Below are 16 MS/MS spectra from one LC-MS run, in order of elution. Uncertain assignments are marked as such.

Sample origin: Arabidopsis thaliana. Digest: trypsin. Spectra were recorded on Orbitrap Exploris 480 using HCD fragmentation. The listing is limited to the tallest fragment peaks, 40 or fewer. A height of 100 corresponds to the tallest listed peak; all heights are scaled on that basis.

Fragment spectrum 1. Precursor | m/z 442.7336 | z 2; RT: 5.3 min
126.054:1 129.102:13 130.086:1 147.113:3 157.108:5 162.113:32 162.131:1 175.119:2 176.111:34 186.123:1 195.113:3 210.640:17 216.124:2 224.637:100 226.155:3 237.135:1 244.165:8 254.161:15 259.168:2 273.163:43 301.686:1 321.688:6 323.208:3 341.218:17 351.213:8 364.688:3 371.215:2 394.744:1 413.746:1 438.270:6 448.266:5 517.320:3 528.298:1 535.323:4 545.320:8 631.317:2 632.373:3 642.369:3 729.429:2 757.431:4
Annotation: none made
Putative peptide: not identified
A peptide near this m/z would explain some peaks: RPPPPPPK/2 at m/z 443.27, with 147.113 y1+ | 244.165 y2+ | 254.161 b2+ | 341.218 y3+ | 351.213 b3+ | 438.270 y4+ | 448.266 b4+ | 535.323 y5+ | 545.320 b5+ | 632.373 y6+ | 642.369 b6+ | 729.429 y7+

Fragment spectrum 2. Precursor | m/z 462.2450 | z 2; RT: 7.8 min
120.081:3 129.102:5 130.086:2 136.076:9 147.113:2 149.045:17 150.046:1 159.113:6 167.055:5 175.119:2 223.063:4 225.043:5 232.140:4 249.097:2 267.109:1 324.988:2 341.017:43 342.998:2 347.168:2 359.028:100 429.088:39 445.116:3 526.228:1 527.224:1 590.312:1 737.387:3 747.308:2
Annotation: 120.081 imm F | 129.102 y1-H2O+ | 130.086 y1-NH3+ | 147.113 y1+ | 159.113 a2+ | 590.312 y5+ | 737.387 y6+
Putative peptide: SVFGKEEK
Match confidence: favoured, 75%
Also possible: something else (outside chance, 25%)

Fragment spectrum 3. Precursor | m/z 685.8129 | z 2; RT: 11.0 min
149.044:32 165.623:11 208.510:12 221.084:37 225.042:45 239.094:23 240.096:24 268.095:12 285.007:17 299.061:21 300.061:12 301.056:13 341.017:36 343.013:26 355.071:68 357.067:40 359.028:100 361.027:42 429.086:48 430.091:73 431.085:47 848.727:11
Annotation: none made
Putative peptide: no reliable match

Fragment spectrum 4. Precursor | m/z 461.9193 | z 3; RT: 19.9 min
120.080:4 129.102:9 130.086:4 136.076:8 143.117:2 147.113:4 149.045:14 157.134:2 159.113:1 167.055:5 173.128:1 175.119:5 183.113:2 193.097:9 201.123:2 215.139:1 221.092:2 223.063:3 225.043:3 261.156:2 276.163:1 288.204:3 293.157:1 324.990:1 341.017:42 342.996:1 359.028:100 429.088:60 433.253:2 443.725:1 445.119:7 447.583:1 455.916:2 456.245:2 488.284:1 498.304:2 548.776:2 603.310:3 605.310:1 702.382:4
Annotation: none made
Putative peptide: no confident match

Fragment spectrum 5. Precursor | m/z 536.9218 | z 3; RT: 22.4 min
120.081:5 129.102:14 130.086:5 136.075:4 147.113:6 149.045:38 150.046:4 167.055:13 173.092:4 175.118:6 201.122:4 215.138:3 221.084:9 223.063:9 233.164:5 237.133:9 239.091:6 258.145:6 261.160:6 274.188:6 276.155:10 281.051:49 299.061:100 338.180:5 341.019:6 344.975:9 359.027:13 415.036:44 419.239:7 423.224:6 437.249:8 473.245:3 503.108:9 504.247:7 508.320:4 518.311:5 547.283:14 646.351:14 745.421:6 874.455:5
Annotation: none made
Putative peptide: unassigned

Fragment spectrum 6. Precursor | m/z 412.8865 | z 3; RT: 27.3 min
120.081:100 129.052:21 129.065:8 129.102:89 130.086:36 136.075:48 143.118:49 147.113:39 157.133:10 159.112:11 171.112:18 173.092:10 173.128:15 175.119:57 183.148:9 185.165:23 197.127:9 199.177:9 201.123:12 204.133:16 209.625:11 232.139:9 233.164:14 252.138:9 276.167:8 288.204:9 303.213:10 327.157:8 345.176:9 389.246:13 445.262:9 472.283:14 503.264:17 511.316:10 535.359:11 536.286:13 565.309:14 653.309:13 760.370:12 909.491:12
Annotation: none made
Putative peptide: unknown

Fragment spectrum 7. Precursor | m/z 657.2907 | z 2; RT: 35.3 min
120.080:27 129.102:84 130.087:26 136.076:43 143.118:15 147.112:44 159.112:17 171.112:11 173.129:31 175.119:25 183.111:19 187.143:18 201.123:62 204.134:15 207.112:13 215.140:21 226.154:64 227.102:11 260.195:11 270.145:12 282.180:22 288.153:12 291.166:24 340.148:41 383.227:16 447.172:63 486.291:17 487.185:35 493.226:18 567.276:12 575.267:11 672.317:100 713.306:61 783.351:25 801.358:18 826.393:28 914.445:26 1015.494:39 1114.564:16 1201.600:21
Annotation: none made
Putative peptide: not identified

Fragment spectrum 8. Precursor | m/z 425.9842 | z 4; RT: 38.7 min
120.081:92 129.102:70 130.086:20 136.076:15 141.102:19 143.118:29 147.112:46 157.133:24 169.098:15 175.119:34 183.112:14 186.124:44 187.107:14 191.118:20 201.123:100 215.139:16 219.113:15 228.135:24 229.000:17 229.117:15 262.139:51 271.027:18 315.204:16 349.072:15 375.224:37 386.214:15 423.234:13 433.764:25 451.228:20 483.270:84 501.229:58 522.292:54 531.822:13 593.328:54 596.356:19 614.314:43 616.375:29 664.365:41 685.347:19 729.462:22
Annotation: none made
Putative peptide: no confident match

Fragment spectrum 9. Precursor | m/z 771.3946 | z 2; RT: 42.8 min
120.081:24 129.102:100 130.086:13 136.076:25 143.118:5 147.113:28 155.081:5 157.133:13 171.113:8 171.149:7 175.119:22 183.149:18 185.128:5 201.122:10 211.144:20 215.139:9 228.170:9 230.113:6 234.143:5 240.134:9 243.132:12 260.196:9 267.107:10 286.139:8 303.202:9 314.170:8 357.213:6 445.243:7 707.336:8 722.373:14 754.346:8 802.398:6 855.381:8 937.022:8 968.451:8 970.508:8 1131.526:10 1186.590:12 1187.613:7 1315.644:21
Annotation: none made
Putative peptide: not identified

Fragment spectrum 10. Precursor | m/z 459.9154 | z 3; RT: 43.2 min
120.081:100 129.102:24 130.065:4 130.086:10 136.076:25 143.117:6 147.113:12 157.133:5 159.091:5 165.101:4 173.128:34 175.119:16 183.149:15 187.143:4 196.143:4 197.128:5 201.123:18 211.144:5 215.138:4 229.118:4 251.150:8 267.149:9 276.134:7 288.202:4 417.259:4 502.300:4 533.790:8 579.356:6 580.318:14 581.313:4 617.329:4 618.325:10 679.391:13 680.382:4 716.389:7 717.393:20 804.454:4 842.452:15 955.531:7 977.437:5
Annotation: 120.081 imm F | 136.076 imm Y | 175.119 y1+ | 267.149 a2+ | 276.134 int FQ | 417.259 y3+ | 533.790 y8-NH3++ | 580.318 y4+ | 679.391 y5+ | 842.452 y6+ | 955.531 y7+
Putative peptide: FFQLYVYKNR
Match confidence: probable, 95%
Also possible: nothing close

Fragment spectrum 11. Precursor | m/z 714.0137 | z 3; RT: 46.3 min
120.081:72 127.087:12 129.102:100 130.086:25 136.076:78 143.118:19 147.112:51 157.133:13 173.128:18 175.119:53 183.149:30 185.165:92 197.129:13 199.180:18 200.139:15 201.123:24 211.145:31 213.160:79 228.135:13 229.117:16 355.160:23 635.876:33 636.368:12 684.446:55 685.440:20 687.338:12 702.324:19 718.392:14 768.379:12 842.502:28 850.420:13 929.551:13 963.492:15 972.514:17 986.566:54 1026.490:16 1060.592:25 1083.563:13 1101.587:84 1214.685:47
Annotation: none made
Putative peptide: none found

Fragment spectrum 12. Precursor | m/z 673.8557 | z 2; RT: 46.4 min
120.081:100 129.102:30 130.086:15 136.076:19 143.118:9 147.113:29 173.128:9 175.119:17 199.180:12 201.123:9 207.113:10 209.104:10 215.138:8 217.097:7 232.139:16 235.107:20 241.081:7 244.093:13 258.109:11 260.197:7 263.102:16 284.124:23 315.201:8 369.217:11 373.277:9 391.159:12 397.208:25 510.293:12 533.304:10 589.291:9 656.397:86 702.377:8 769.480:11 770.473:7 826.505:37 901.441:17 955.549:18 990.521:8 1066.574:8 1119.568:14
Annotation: none made
Putative peptide: unknown

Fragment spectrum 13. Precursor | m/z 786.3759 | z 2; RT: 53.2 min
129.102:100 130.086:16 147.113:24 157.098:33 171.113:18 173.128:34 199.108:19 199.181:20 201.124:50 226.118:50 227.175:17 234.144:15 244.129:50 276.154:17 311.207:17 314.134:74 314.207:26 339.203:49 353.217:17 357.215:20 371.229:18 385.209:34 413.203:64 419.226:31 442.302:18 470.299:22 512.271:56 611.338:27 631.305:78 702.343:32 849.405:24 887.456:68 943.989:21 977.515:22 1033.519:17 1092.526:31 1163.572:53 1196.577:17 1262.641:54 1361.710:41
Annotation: 129.102 y1-H2O+ | 130.086 y1-NH3+ | 147.113 y1+ | 244.129 y2-H2O+ | 353.217 b3-H2O+ | 371.229 b3+ | 631.305 b5+ | 702.343 b6+
Putative peptide: KEIEMAM[+15.9949]VQFSDK
Match confidence: favoured, 75%
Also possible: something else (outside chance, 25%)
Likely also present: GVSLLLPTDVVVADKFAPDANSK/3 at m/z 786.10, with 157.098 b2+ | 234.144 y2+ | 357.215 b4+ | 419.226 y4+ | 470.299 b5+ | 849.405 y8+ | 1092.526 y10+ | 1163.572 y11+ | 1262.641 y12+ | 1361.710 y13+

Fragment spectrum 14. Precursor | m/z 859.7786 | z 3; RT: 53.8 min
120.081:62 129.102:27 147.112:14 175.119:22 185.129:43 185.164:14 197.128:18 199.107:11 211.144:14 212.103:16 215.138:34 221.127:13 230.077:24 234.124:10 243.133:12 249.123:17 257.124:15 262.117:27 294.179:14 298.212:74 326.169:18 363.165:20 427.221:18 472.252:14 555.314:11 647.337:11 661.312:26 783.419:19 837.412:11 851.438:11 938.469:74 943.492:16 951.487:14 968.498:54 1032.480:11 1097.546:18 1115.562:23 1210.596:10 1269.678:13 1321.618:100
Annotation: none made
Putative peptide: unidentified

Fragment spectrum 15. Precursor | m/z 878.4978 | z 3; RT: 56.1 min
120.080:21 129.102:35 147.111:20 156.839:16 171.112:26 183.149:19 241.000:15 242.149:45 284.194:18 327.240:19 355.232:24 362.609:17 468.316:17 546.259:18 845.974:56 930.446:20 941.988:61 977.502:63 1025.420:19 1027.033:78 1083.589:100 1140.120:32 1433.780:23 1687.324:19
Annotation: 120.080 imm F | 171.112 b2+ | 242.149 b3+ | 284.194 int LVA | 327.240 a4+ | 355.232 b4+ | 468.316 b5+ | 546.259 y5+ | 941.988 y18++ | 977.502 y19++ | 1027.033 y20++ | 1083.589 y21++ | 1140.120 y22++
Putative peptide: VAALILVAPAIFAPRPVATTDAGENR
Match confidence: probable, 90%
Also possible: nothing close

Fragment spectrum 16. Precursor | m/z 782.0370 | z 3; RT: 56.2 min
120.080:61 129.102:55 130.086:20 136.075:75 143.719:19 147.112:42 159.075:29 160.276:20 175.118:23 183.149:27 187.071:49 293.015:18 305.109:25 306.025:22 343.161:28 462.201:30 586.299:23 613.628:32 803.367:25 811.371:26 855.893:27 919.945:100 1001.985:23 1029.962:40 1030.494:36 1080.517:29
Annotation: none made
Putative peptide: none found